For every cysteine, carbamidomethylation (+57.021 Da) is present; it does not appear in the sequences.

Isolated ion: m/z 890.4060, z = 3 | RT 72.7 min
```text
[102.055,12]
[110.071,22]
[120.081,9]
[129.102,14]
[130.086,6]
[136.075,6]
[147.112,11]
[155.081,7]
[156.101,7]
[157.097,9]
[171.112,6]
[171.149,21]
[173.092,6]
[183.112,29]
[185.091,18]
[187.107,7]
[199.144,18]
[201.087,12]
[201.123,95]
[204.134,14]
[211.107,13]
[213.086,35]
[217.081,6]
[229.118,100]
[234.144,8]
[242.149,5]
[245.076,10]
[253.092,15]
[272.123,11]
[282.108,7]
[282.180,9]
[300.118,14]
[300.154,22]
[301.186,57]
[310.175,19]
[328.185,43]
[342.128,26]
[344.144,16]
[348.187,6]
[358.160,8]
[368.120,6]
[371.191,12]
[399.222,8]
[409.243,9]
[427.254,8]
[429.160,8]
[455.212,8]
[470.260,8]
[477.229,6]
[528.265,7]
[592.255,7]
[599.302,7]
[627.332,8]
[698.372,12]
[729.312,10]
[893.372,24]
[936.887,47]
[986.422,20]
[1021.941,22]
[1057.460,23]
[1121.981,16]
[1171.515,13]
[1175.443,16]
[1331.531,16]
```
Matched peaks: a1 (102.055), immonium H (110.071), y1-H2O (129.102), y1-NH3 (130.086), y1 (147.112), internal GV (157.097), internal AV (171.112), internal VV-CO (171.149), internal EA-CO (173.092), internal SP (185.091), internal VS (187.107), internal VV (199.144), internal EA (201.087), a2 (201.123), b2-H2O (211.107), internal PD (213.086), internal TD (217.081), b2 (229.118), y2 (234.144), internal AAV (242.149), internal DE (245.076), internal DH (253.092), internal EAA (272.123), internal SPD-H2O (282.108), internal SPD (300.118), internal VEA (300.154), b3-H2O (310.175), b3 (328.185), internal PDE (342.128), y3 (348.187), internal DEL (358.160), internal DDH (368.120), internal VEAA (371.191), internal VVEA (399.222), b4-H2O (409.243), b4 (427.254), internal SPDE (429.160), internal PDEL (455.212), y4 (477.229), y5 (592.255), b6 (627.332), b7 (698.372), y6 (729.312), y16++ (893.372), y17++ (936.887), y18++ (986.422), y19++ (1021.941), y20++ (1057.460), y21++ (1121.981), y22++ (1171.515), y10 (1175.443), y12 (1331.531)
Proposed sequence: EVVVEAAVSPDELGVTDDDHDENSK, probability 99%
Chemical formula: C110H173N29O48 | Monoisotopic mass: 2668.1988 Da | Error: -1.0 ppm | Backbone bonds with an ion: 16 of 24 | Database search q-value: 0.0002 | Organism: Brugia malayi | Neutral mass: 2668.196 Da | Order taken from the database: E1-V2, P10-L13, G14-V15, T16-D19

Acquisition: Origin (species): Brugia malayi. Sample details: material: microfilariae; time: microfilariae; treatment: PNGase F deglycosylation in 18O water; extract: total tryptic peptides (no enrichment). Digestion: trypsin. These are HCD spectra acquired on Q Exactive.